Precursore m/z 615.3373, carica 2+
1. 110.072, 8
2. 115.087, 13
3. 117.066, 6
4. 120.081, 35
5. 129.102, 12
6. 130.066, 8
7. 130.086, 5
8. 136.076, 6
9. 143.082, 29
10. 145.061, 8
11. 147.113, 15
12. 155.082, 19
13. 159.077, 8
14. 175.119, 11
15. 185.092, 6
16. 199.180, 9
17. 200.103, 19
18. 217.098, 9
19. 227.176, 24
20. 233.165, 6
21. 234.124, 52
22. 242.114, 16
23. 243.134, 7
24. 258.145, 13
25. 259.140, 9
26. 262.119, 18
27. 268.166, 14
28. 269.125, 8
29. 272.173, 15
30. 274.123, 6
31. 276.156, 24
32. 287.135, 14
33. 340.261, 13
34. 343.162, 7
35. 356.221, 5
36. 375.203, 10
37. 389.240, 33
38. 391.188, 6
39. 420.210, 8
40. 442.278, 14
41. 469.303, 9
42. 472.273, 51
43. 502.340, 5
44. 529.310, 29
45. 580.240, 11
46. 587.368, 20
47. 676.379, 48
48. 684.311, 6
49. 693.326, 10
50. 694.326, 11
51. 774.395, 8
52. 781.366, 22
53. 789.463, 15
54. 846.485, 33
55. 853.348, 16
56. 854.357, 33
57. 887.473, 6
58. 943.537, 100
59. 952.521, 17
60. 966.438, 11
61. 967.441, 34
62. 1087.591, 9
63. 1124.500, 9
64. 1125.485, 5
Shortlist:
1) AAGSPGLFSPVAR (confident)
Molecular formula: C55H88N16O16 | Calculated monoisotopic mass: 1228.6564 Da | Precursor mass error: +2.9 ppm | Intensity explained: 48% | Bonds covered: 9 of 12 | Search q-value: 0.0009 | Source protein: Nuclear pore complex protein Nup133 (NUP133, A0A8V0Y4X5) | Residues: 70-82 | Species: Gallus gallus | Observed mass: 1228.660 Da | Stretches of unproven order: P10-A12
Peak annotations:
- 175.119: y1
- 442.278: y4
- 529.310: y5
- 676.379: y6
- 789.463: y7
- 846.485: y8
- 943.537: y9
- 472.273: y9^2
- 1087.591: y11
- 143.082: b2
- 200.103: b3
- 287.135: b4
- 269.125: b4-H2O
- 115.087: a2
- 259.140: a4
- 117.066: int GS-CO
- 145.061: int GS
- 155.082: int PG
- 185.092: int SP
- 242.114: int GSP
- 268.166: int PGL
- 120.081: F immonium

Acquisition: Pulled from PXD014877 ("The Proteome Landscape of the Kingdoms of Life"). Sample conditions: organism: Gallus gallus; fraction: high-pH fraction 7. Cleaved with trypsin. Run on Q Exactive, fragmented with HCD.